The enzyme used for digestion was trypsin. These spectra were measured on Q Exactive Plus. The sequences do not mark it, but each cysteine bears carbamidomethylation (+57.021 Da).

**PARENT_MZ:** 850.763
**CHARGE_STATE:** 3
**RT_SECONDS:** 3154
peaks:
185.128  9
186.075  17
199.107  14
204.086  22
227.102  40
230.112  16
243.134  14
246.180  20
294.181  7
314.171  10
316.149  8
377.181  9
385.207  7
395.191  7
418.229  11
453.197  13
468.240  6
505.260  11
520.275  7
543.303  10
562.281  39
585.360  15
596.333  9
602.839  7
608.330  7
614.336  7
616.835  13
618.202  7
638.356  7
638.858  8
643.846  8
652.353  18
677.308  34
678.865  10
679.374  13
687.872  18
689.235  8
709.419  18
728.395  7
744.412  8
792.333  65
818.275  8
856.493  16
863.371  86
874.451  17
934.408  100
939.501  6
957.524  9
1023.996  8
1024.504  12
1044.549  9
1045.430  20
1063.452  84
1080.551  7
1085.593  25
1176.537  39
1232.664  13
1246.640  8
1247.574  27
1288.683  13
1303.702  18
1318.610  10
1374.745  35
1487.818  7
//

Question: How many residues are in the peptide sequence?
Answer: Number of residues: 24.

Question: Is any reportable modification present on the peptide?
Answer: None.

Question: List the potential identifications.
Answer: KPLEQIFTQFAALEAADDGSGDVK
Match confidence: 0.99

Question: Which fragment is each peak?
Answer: {"934.408": "y10+", "863.371": "y9+", "1063.452": "y11+", "792.333": "y8+", "1176.537": "y12+", "562.281": "y6+", "1374.745": "b12+", "677.308": "y7+", "1247.574": "y13+", "1085.593": "b9+", "246.180": "y2+", "1045.430": "y11-H2O+", "1303.702": "b11+", "687.872": "b12++", "652.353": "b11++", "709.419": "b6+", "856.493": "b7+", "230.112": "TQ internal", "243.134": "LE internal", "1232.664": "b10+", "616.835": "b10++", "505.260": "y5+", "418.229": "y4+", "1318.610": "y14+", "314.171": "ALE internal", "678.865": "b12-H2O++", "543.303": "b9++", "596.333": "b5+", "377.181": "FTQ internal", "185.128": "AL internal", "744.412": "b13++", "643.846": "b11-NH3++", "385.207": "AALE internal", "728.395": "PLEQIF internal", "1487.818": "b13+", "468.240": "PLEQ internal"}

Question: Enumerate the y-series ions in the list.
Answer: y2, y4, y5, y6, y7, y8, y9, y10, y11, y12, y13 and y14.